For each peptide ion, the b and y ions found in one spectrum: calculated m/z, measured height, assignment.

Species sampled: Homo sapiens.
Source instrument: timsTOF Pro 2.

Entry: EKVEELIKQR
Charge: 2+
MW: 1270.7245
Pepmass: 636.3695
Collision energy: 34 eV
# Product m/z	RA	ion
258.1448	50	b2
303.1775	38	y2
357.2133	100	b3
431.2725	16	y3
486.2558	41	b4
544.3566	27	y4
657.4406	32	y5
728.3825	32	b6
786.4832	43	y6
915.5258	25	y7
1014.5942	37	y8
//

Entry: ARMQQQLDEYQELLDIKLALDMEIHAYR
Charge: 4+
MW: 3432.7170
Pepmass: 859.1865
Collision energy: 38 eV
# Product m/z	RA	ion
273.6428	68	y4²⁺
308.1552	53	b5²⁺
330.1848	65	y5²⁺
338.1823	10	y2
372.1845	100	b6²⁺
394.7061	58	y6²⁺
409.2194	11	y3
428.7265	81	b7²⁺
460.2263	54	y7²⁺
486.2400	70	b8²⁺
487.2446	25	b4
517.7398	10	y8²⁺
546.2783	55	y4
550.7613	74	b9²⁺
574.2819	39	y9²⁺
609.8004	80	y10²⁺
615.3032	39	b5
632.2930	55	b10²⁺
659.3624	50	y5
666.3425	33	y11²⁺
696.3223	25	b11²⁺
730.3900	53	y12²⁺
743.3617	56	b6
760.8436	55	b12²⁺
786.9319	10	y13²⁺
788.4050	28	y6
817.3856	39	b13²⁺
844.4454	66	y14²⁺
856.4458	52	b7
900.9875	57	y15²⁺
919.4454	11	y7
931.4411	47	b15²⁺
957.5295	47	y16²⁺
971.4727	44	b8
1022.0508	36	y17²⁺
1034.4724	38	y8
1086.0801	48	y18²⁺
1100.5154	96	b9
1108.5726	31	b18²⁺
1144.0912	24	b19²⁺
1147.5564	10	y9
1167.6117	27	y19²⁺
1218.5936	12	y10
1232.1331	10	y20²⁺
1258.1467	10	b21²⁺
1263.5786	25	b10
1289.6465	54	y21²⁺
1331.6776	55	y11
1388.1882	24	b23²⁺
1391.6372	29	b11
1520.6798	27	b12
1572.8567	47	y13
1633.7639	10	b13
//

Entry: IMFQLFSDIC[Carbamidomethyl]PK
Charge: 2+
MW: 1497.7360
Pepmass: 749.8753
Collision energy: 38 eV
# Product m/z	RA	ion
244.1656	47	y2
245.1318	53	b2
392.2002	10	b3
404.1962	32	y3
517.2803	50	y4
520.2588	10	b4
632.3073	54	y5
633.3429	10	b5
719.3392	29	y6
866.4077	57	y7
979.4918	24	y8
1095.5543	100	b9
1107.5503	36	y9
1254.6188	24	y10
1255.5850	10	b10
//

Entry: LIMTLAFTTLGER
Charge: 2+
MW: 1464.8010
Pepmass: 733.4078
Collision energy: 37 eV
# Product m/z	RA	ion
227.1754	32	b2
358.2159	38	b3
361.1830	57	y3
459.2636	45	b4
474.2671	21	y4
572.3477	35	b5
575.3148	9	y5
643.3848	32	b6
676.3624	100	y6
823.4308	84	y7
894.4680	71	y8
1007.5520	57	y9
1108.5997	53	y10
1239.6401	72	y11
//

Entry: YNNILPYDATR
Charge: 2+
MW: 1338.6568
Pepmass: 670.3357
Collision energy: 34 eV
# Product m/z	RA	ion
278.1135	49	b2
347.2037	20	y3
392.1565	35	b3
505.2405	42	b4
722.3468	100	y6
835.4308	47	y7
1062.5579	9	y9
1064.5048	21	b9
//

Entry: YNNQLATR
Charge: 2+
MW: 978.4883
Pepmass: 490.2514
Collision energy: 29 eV
# Product m/z	RA	ion
276.1666	10	y2
278.1135	79	b2
347.2037	76	y3
392.1565	40	b3
460.2878	21	y4
520.2150	25	b4
588.3464	29	y5
633.2991	23	b5
702.3893	100	y6
816.4323	97	y7
//

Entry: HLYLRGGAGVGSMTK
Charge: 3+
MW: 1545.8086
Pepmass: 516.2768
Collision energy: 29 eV
# Product m/z	RA	ion
248.1605	35	y2
251.1503	41	b2
379.2010	5	y3
414.2136	15	b3
434.7430	32	b8²⁺
463.2538	37	b9²⁺
512.7880	16	b10²⁺
523.2545	14	y5
527.2977	35	b4
541.2987	100	b11²⁺
567.3084	53	y12²⁺
584.8147	65	b12²⁺
622.3229	5	y6
648.8401	38	y13²⁺
650.3350	42	b13²⁺
683.3987	12	b5
700.8588	11	b14²⁺
705.3821	25	y14²⁺
864.4244	22	y10
925.5002	16	b9
1024.5687	13	b10
1081.5901	12	b11
1168.6222	12	b12
1299.6626	12	b13
//

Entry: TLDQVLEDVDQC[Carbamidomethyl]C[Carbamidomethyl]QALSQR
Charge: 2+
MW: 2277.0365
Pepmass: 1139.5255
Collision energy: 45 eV
# Product m/z	RA	ion
330.1660	31	b3
390.2096	61	y3
503.2936	100	y4
557.2930	61	b5
574.3307	19	y5
670.3770	13	b6
702.3893	53	y6
799.4196	19	b7
914.4465	15	b8
1013.5150	39	b9
1150.5092	15	y9
1265.5361	76	y10
1364.6045	63	y11
1416.6311	32	b12
1479.6315	55	y12
1576.6617	29	b13
//

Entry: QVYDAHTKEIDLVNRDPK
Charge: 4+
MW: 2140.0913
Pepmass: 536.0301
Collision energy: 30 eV
# Product m/z	RA	ion
244.1656	100	y2
359.1925	14	y3
408.1878	36	b7²⁺
515.2936	90	y4
577.2617	16	b5
629.3365	68	y5
714.3206	36	b6
728.4050	17	y6
841.4890	70	y7
956.5160	35	y8
957.4894	32	y16²⁺
1198.6426	68	y10
//

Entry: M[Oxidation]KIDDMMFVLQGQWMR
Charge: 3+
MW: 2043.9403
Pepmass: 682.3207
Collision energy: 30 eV
# Product m/z	RA	ion
306.1594	11	y2
441.1819	49	b7²⁺
459.7343	66	y7²⁺
492.2387	65	y3
504.2487	10	b4
514.7161	53	b8²⁺
564.2503	21	b9²⁺
619.2756	11	b5
620.2973	37	y4
677.3188	100	y5
750.3161	22	b6
805.3774	50	y6
881.3566	25	b7
918.4614	22	y7
1017.5298	61	y8
1028.4249	51	b8
1127.4934	28	b9
1240.5774	25	b10
//

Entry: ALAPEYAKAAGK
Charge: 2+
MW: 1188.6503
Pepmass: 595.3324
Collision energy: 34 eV
# Product m/z	RA	ion
256.1656	32	b3
275.1714	92	y3
346.2085	75	y4
353.2183	27	b4
474.3035	65	y5
482.2609	59	b5
545.3406	30	y6
645.3243	67	b6
708.4039	100	y7
837.4465	70	y8
934.4993	90	y9
1005.5364	40	y10
//